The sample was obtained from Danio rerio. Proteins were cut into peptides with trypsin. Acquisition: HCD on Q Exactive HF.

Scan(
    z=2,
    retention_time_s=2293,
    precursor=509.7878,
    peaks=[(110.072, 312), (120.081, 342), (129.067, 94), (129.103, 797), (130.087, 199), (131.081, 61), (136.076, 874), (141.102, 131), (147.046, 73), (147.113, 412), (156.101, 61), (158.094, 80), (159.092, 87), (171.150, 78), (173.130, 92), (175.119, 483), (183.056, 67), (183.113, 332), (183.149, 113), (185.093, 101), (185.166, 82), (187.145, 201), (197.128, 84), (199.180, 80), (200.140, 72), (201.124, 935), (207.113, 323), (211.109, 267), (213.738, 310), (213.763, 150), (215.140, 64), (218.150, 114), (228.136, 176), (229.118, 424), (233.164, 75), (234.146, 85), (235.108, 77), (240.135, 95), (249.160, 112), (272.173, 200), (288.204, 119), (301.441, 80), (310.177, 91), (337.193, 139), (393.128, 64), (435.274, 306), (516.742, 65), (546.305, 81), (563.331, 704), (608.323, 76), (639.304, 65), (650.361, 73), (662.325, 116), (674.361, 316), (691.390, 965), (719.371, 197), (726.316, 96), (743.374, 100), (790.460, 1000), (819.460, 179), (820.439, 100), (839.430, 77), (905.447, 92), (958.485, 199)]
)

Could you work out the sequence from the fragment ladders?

Neutral precursor mass: 1017.561 Da, from m/z 509.7878 at charge 2+.

y series, read from the C-terminus, beginning at water plus a proton (19.018):
y1 175.119: +156.101 = R
y2 288.204: +113.085 = L/I
y3 435.274: +147.070 = F
y4 563.331: +128.057 = Q
y5 691.390: +128.059 = Q
y6 790.460: +99.070 = V
The gap from the last y ion to the whole peptide (MH+) is 228.11, which corresponds to a gap that may be D + L/I, or E + V, or M + P (this step gives no order)

The steps fix <228.11>VQQFLR, where a mass stands for residues that they leave open. I and L are not distinguished.

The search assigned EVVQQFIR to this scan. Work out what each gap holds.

- EV: calculated 228.111, observed 228.11
Its calculated mass is 1017.561 Da, and the precursor gives 1017.561.

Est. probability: 99%
Fragment annotation: y1 = 175.119, y2 = 288.204, y3 = 435.274, y4 = 563.331, y5 = 691.390, y6 = 790.460, b2 = 229.118, y1-17 = 158.094, y4-17 = 546.305, y5-17 = 674.361, b2-18 = 211.109, b3-18 = 310.177, a2 = 201.124, VQ-28 internal = 200.140, VQ internal = 228.136, imm. F = 120.081